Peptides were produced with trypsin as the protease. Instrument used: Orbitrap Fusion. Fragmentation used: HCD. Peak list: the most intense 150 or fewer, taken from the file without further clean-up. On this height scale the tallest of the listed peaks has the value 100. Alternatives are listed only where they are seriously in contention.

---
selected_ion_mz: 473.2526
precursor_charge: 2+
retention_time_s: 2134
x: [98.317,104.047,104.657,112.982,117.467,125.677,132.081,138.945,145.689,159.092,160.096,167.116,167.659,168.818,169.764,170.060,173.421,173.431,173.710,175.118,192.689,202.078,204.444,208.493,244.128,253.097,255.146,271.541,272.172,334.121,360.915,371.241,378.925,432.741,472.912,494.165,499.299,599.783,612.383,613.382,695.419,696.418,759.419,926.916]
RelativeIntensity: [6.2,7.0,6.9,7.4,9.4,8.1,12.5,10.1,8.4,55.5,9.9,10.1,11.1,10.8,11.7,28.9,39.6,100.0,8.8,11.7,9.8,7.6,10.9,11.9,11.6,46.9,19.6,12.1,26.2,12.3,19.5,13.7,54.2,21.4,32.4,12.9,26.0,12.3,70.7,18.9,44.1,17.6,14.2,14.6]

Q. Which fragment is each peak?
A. 612.383 is y5; 159.092 is imm W; 695.419 is y6-CH4SO; 272.172 is y2; 499.299 is y4; 255.146 is y2-NH3; 613.382 is y5 M+1; 696.418 is y6-CH4SO M+1; 759.419 is y6; 371.241 is y3; 334.121 is b2; 175.118 is y1; 160.096 is imm W M+1

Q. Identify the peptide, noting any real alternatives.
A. WM[Oxidation]IQVPR
Assignment confidence: 0.99
Other contenders: nothing close